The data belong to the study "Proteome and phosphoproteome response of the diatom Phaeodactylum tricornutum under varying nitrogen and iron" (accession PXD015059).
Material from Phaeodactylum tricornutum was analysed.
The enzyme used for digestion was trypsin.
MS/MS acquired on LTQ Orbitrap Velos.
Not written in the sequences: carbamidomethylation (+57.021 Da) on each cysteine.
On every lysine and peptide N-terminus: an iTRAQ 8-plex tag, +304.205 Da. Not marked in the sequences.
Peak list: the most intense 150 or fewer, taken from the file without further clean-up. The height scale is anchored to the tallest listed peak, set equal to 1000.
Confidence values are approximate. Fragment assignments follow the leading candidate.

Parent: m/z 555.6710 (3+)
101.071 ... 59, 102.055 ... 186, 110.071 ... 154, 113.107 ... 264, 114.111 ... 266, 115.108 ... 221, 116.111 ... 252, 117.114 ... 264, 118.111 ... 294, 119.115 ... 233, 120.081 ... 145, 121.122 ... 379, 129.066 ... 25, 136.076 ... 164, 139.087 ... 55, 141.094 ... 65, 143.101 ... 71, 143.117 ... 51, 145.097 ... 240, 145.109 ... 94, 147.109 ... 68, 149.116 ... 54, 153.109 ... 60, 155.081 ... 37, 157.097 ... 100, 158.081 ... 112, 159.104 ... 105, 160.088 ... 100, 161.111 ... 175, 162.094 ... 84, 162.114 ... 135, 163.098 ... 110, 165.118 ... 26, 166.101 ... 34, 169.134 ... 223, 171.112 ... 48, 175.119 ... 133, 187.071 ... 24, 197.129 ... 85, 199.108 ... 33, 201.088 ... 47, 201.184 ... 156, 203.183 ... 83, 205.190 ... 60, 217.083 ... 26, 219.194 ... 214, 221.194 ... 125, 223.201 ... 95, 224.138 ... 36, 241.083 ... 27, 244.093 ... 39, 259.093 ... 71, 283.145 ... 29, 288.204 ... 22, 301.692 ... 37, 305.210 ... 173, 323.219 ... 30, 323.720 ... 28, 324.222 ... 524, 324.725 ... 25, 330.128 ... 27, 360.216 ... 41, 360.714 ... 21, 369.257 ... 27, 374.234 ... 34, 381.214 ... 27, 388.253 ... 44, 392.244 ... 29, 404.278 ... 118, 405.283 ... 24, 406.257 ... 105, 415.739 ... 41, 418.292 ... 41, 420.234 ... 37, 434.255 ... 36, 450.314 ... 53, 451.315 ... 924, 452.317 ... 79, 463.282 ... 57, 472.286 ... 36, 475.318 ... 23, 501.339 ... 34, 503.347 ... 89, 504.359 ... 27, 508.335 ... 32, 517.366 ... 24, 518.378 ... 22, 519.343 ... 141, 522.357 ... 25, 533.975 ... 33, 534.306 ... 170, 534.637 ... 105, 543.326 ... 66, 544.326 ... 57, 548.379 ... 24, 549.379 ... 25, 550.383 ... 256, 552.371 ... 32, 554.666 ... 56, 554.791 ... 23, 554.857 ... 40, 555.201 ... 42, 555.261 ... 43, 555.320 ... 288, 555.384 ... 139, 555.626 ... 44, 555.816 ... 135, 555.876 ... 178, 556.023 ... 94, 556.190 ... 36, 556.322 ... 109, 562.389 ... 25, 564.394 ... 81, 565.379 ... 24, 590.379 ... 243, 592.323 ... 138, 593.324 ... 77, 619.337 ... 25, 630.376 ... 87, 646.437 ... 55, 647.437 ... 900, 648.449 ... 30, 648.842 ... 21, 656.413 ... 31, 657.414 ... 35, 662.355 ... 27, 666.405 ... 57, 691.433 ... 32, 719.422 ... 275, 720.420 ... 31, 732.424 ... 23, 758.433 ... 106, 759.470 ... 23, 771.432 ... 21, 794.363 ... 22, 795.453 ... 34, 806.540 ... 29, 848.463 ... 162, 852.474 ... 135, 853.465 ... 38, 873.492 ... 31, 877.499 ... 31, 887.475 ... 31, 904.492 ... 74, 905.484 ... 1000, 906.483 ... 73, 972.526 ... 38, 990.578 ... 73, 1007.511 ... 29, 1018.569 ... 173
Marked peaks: y1 +K at 451.315 | y2 +V at 550.383 | y3 +P at 647.437 | y3 2+ at 324.222 | y9 2+ at 630.376 | b1 +T at 406.257 | b2 +L at 519.343 | b3 +A at 590.379 | b4 +E at 719.422 | b5 +Q[Deamidated] at 848.463 | b6 +G at 905.484 | b7 +I at 1018.569 | b6-H2O at 887.475 | a3 at 562.389 | a7 at 990.578 | internal GI-CO at 143.117 | internal PV-CO at 169.134 | internal GI at 171.112 | internal Q[Deamidated]G at 187.071 | internal PV at 197.129 | internal AE at 201.088 | internal EQ[Deamidated]-H2O at 241.083 | internal EQ[Deamidated] at 259.093 | internal AEQ[Deamidated] at 330.128 | immonium E at 102.055 | cleaved tag at 305.210 | reporter at 113.107 | reporter at 114.111 | reporter at 115.108 | reporter at 116.111 | reporter at 117.114 | reporter at 118.111 | reporter at 119.115 | reporter at 121.122 | y3 2+ 13C at 324.725 | y1 13C at 452.317 | b4 13C at 720.420 | b6 13C at 906.483
Best hit: TLAEQ[Deamidated]GIPVK
Match confidence: 0.99
Modified residues: deamidation on Q5 | Formula: C61[13C]14H129N17[15N]2O22 | Precursor mass error: -3.5 ppm | Explained intensity: 53% | Backbone bonds with an ion: 9 of 9 | From protein: Carboxy-lyase (PHATRDRAFT_56476, B7G2T9) | Protein positions: 698-707 | Taxon: Phaeodactylum tricornutum | Order taken from the database: none